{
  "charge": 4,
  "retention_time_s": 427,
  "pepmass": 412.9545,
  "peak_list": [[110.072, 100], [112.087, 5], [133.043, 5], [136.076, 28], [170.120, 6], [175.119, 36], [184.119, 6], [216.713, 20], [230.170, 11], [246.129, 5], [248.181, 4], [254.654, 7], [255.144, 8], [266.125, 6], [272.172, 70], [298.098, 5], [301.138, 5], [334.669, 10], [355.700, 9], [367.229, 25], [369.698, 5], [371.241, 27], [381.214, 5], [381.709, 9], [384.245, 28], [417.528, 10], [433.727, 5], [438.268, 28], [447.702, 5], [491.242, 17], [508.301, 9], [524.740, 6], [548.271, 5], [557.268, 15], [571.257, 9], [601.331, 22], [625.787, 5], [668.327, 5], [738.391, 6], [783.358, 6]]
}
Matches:
  (+229.16)-HAYHQDC(+57.02)HVPR | 99%
Formula: C68[13C]4H106N23[15N]O19S | Calculated monoisotopic mass: 1647.7891 Da | Precursor mass error: -0.1 ppm | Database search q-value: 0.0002 | Protein: PHD finger protein 1 (Phf1, A0ABK0KW73) | Measured neutral mass: 1647.789 Da | Order taken from the database: none
Marked peaks: 110.072 = immonium H; 272.172 = y2; 175.119 = y1; 438.268 = b2; 136.076 = immonium Y; 371.241 = y3; 367.229 = b1; 601.331 = b3; 491.242 = b6²⁺; 230.170 = intact tag; 334.669 = y5²⁺; 508.301 = y4; 571.257 = b7²⁺; 255.144 = y2-NH3; 254.654 = y4²⁺; 266.125 = HQ internal; 524.740 = y8²⁺; 783.358 = y6; 738.391 = b4; 184.119 = b1²⁺; 369.698 = b4²⁺; 298.098 = C(+57.02)H internal; 133.043 = immonium C(cam); 433.727 = b5²⁺; 447.702 = y7-NH3²⁺; 668.327 = y5; 112.087 = immonium R-NH3

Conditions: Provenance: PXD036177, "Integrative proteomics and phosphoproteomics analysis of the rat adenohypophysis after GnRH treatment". Taxon: Rattus norvegicus. The sample: material: adenohypophysis; multiplexed conditions: negative control and GnRH (gonadorelin) treated. Proteins were subjected to digestion with trypsin. The measurements used Q Exactive HF as the mass spectrometer and HCD for fragmentation.